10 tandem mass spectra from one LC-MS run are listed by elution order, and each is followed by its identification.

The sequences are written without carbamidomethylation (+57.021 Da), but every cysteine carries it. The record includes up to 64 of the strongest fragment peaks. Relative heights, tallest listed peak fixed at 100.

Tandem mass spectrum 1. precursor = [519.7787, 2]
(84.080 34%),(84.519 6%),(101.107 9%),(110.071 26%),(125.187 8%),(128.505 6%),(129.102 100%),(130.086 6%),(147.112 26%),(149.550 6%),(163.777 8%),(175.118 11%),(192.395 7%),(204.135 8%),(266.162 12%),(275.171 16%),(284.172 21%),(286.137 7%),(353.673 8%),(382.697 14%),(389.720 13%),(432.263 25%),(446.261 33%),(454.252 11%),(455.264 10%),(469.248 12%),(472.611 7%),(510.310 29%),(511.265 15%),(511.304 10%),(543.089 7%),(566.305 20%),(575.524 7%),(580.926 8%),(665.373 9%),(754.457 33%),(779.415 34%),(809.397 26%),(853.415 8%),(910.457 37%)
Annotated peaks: 147.11 y1 | 204.14 y2 | 275.17 y3 | 566.31 y6 | 665.37 y7 | 779.42 y8 | 910.46 y9 | 382.70 b7++ | 129.10 y1-H2O | 130.09 y1-NH3 | 101.11 a1 | 511.27 p-NH3++ | 84.08 imm(K-NH3) | 110.07 imm(H)
Best candidate: KMNVGPHAGK (confidence 99%)

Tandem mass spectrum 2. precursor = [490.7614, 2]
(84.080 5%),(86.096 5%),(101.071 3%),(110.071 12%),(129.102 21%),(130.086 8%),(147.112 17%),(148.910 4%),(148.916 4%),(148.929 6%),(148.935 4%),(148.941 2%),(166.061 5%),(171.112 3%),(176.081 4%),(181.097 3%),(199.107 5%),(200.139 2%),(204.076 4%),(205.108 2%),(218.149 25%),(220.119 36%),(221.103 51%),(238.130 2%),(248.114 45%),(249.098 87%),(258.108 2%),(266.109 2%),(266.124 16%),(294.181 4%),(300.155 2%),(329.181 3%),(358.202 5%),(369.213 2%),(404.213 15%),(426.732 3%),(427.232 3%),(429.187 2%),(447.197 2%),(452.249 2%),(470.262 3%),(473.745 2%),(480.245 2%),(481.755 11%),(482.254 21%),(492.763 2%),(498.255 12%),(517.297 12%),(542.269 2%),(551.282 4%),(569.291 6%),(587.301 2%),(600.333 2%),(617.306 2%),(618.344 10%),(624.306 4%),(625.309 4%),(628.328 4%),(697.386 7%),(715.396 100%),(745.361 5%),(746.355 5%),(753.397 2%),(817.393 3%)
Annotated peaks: 147.11 y1 | 218.15 y2 | 404.21 y4 | 517.30 y5 | 618.34 y6 | 715.40 y7 | 358.20 y7++ | 426.73 y8++ | 266.12 b2 | 129.10 y1-H2O | 130.09 y1-NH3 | 200.14 y2-H2O | 329.18 y3-H2O | 600.33 y6-H2O | 697.39 y7-H2O | 248.11 b2-H2O | 249.10 b2-NH3 | 447.20 b4-NH3 | 617.31 b6-NH3 | 745.36 b7-H2O | 101.07 a1 | 238.13 a2 | 481.76 p-H2O++ | 171.11 int. IG | 181.10 int. PT-H2O | 199.11 int. PT | 258.11 int. GEA | 300.16 int. IGE | 369.21 int. PTIG | 498.26 int. PTIGE | 569.29 int. PTIGEA | 84.08 imm(K-NH3) | 86.10 imm(L/I) | 110.07 imm(H) | 427.23 y8++ M+1
Best candidate: QHPTIGEAK (confidence 99%)

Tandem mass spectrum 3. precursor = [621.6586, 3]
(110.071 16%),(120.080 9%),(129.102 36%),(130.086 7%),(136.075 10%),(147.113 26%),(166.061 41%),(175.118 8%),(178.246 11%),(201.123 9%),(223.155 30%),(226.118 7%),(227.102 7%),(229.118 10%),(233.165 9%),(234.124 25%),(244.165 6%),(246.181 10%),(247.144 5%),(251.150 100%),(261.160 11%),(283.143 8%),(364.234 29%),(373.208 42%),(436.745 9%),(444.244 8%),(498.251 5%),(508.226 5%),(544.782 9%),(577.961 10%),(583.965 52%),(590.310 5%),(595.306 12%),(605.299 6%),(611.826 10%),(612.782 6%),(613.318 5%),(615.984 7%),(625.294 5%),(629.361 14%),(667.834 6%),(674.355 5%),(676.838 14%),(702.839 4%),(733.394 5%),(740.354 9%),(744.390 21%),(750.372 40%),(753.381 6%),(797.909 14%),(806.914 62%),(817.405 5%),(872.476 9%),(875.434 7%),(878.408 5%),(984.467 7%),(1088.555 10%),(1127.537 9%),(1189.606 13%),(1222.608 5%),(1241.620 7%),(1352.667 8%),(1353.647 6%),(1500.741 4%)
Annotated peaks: 147.11 y1 | 373.21 y3 | 444.24 y4 | 629.36 y6 | 744.39 y7 | 872.48 y8 | 436.75 y8++ | 1088.56 y10 | 544.78 y10++ | 1189.61 y11 | 595.31 y11++ | 1352.67 y12 | 676.84 y12++ | 750.37 y13++ | 806.91 y14++ | 583.97 y15+++ | 251.15 b2 | 364.23 b3 | 129.10 y1-H2O | 130.09 y1-NH3 | 667.83 y12-H2O++ | 797.91 y14-H2O++ | 223.16 a2 | 615.98 p-NH3+++ | 227.10 int. PE | 233.17 int. IF-CO | 261.16 int. IF | 110.07 imm(H) | 120.08 imm(F) | 136.08 imm(Y)
Best candidate: IHIFYTTDKDGKAPEK (confidence 99%)

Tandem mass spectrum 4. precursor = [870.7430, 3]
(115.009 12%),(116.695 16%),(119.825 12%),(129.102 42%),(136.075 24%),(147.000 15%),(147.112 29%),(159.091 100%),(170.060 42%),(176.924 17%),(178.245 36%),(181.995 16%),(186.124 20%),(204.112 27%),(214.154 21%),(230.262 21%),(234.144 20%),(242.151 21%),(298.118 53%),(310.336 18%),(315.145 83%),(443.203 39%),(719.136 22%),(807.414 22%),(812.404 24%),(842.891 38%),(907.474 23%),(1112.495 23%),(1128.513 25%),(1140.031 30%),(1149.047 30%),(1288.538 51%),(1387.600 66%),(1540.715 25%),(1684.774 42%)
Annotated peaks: 147.11 y1 | 1387.60 y12 | 1684.77 y15 | 842.89 y15++ | 315.15 b2 | 443.20 b3 | 812.40 b6 | 129.10 y1-H2O | 1140.03 y20-NH3++ | 298.12 b2-NH3 | 214.15 int. QI-CO | 242.15 int. QI | 159.09 imm(W)
Best candidate: WQQIQQNPTVICDTGHNEAGWK (confidence 90%)

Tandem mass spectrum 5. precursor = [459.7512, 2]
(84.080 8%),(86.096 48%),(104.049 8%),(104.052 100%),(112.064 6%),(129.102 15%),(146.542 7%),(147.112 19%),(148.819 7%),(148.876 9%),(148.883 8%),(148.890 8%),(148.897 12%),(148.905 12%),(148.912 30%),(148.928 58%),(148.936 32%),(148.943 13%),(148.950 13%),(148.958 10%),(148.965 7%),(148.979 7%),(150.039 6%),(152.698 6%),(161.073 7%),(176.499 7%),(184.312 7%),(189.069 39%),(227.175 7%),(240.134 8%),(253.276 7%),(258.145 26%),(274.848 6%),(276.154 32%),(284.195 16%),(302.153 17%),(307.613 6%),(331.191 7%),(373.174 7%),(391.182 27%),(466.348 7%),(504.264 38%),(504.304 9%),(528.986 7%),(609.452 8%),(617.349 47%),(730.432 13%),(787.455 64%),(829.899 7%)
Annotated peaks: 147.11 y1 | 276.15 y2 | 391.18 y3 | 504.26 y4 | 617.35 y5 | 730.43 y6 | 787.46 y7 | 189.07 b2 | 302.15 b3 | 129.10 y1-H2O | 258.15 y2-H2O | 373.17 y3-H2O | 161.07 a2 | 227.18 int. LL | 284.20 int. GLL | 84.08 imm(K-NH3) | 86.10 imm(L/I) | 104.05 imm(M)
Best candidate: MGLLIDEK (confidence 99%)

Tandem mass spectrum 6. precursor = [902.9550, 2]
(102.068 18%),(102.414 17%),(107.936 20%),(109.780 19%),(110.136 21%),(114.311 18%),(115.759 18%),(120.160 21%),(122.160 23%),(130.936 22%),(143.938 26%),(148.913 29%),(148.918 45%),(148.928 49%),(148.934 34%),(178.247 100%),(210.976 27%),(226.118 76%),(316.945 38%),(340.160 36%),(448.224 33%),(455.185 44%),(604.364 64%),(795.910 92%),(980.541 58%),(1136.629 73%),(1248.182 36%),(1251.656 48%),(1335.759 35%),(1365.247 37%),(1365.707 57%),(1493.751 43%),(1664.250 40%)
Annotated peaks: 604.36 y6 | 980.54 y9 | 1136.63 y11 | 1251.66 y12 | 1365.71 y13 | 1493.75 y14 | 795.91 y15++ | 340.16 int. PQN | 455.19 int. DPQN
Best candidate: VDPQNDGVNYVVTSGLK (confidence 90%)

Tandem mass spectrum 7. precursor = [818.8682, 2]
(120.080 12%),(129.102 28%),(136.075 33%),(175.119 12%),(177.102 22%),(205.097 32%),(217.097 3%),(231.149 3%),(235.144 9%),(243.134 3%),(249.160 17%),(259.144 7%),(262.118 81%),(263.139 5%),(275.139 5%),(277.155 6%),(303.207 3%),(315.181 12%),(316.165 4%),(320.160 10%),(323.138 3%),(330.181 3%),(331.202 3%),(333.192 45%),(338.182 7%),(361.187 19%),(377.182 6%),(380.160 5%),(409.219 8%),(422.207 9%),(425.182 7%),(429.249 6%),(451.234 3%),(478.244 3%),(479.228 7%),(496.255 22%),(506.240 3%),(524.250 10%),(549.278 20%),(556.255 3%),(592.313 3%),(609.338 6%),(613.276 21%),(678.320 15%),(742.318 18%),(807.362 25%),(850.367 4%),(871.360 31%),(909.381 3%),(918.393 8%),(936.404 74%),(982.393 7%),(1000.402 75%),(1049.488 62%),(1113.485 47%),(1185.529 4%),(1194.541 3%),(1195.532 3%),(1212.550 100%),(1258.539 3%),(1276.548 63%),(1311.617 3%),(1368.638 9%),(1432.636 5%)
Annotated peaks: 175.12 y1 | 338.18 y2 | 409.22 y3 | 556.26 y4 | 613.28 y5 | 742.32 y6 | 871.36 y7 | 1000.40 y8 | 1113.49 y9 | 1276.55 y10 | 1432.64 y12 | 205.10 b2 | 262.12 b3 | 361.19 b4 | 524.25 b5 | 549.28 y5-CH4SO | 678.32 y6-CH4SO | 807.36 y7-CH4SO | 936.40 y8-CH4SO | 982.39 y8-H2O | 1049.49 y9-CH4SO | 1212.55 y10-CH4SO | 1258.54 y10-H2O | 1311.62 y11-CH4SO | 1368.64 y12-CH4SO | 506.24 b5-H2O | 177.10 a2 | 333.19 a4 | 496.26 a5 | 235.14 int. VY-CO | 243.13 int. IE | 249.16 int. YI-CO | 263.14 int. VY | 277.16 int. YI | 320.16 int. GVY | 120.08 imm(F) | 136.08 imm(Y)
Best candidate: GFGVYIEEEGM(ox)AYR (confidence 99%)

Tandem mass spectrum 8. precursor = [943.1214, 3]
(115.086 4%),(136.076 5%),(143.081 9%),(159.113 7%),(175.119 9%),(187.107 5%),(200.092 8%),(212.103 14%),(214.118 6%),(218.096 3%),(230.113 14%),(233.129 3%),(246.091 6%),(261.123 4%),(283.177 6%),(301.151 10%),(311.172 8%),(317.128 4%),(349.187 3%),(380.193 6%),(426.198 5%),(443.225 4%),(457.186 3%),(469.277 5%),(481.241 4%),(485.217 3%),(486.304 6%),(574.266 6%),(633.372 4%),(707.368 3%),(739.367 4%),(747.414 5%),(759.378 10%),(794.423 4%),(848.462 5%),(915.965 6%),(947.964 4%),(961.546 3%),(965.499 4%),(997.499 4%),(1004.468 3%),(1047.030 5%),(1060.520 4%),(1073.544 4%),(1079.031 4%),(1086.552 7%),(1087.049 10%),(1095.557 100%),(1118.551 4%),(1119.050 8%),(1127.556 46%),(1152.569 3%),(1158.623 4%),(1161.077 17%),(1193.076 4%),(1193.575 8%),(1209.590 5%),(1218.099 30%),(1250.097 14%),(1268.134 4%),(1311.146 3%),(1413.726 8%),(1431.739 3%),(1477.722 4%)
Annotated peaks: 175.12 y1 | 486.30 y4 | 633.37 y5 | 747.41 y6 | 848.46 y7 | 961.55 y8 | 947.96 y16++ | 997.50 y17++ | 1079.03 y18++ | 1127.56 y19++ | 1193.08 y20++ | 1250.10 y21++ | 143.08 b2 | 230.11 b3 | 443.23 b5 | 574.27 b6 | 469.28 y4-NH3 | 1158.62 y11-CH4SO | 1431.74 y13-CH4SO | 1477.72 y13-H2O | 739.37 y13-H2O++ | 915.97 y16-CH4SO++ | 965.50 y17-CH4SO++ | 1047.03 y18-CH4SO++ | 1095.56 y19-CH4SO++ | 1118.55 y19-H2O++ | 1119.05 y19-NH3++ | 1161.08 y20-CH4SO++ | 1218.10 y21-CH4SO++ | 212.10 b3-H2O | 311.17 b4-H2O | 426.20 b5-NH3 | 115.09 a2 | 301.15 int. SVN | 759.38 int. PYVNER | 136.08 imm(Y) | 1193.58 y20++ M+1
Best candidate: AASVNMPYVNERW(ox)AGGM(ox)LTNFPTIR (confidence 99%)

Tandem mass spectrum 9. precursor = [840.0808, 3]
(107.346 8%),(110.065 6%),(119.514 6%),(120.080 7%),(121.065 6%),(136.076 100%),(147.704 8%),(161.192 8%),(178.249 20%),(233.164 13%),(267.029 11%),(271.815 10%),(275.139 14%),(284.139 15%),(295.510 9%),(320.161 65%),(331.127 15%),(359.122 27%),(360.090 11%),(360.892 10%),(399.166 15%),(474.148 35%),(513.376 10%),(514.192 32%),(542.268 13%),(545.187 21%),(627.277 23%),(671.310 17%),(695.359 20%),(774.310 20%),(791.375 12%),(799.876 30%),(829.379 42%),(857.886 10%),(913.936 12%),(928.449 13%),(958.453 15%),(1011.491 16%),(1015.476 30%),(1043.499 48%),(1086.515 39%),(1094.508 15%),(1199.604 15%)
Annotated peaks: 542.27 y5 | 671.31 y6 | 829.38 y8 | 928.45 y9 | 1015.48 y10 | 1086.52 y11 | 1199.60 y12 | 1043.50 y19++ | 320.16 b3 | 284.14 int. PW | 399.17 int. PWD | 514.19 int. PWDD | 627.28 int. PWDDI | 774.31 int. PWDDIM(ox) | 136.08 imm(Y)
Best candidate: VGYLPWDDIM(ox)LLASVSAEHNGSK (confidence 90%)

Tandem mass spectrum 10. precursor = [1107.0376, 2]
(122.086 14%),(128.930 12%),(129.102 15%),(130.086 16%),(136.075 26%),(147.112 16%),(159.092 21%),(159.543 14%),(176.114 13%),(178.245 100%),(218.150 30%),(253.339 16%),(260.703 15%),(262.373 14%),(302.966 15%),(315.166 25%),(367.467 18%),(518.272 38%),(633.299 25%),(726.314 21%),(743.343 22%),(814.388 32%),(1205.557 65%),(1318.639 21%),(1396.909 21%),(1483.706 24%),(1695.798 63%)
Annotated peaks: 147.11 y1 | 218.15 y2 | 518.27 y4 | 633.30 y5 | 743.34 b6 | 814.39 b7 | 1205.56 b10 | 1318.64 b11 | 1695.80 b14 | 129.10 y1-H2O | 130.09 y1-NH3 | 315.17 y3-NH3 | 726.31 b6-NH3 | 136.08 imm(Y) | 159.09 imm(W)
Best candidate: (pyro)-QREQFAALYDLYVDWNAK (confidence 90%)

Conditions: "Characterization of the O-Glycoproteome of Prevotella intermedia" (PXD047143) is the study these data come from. Source organism: Prevotella intermedia ATCC 25611 = DSM 20706. Sample details: strain: ATCC 25611. Proteolysis: trypsin. Acquisition instrument: Orbitrap Fusion Lumos.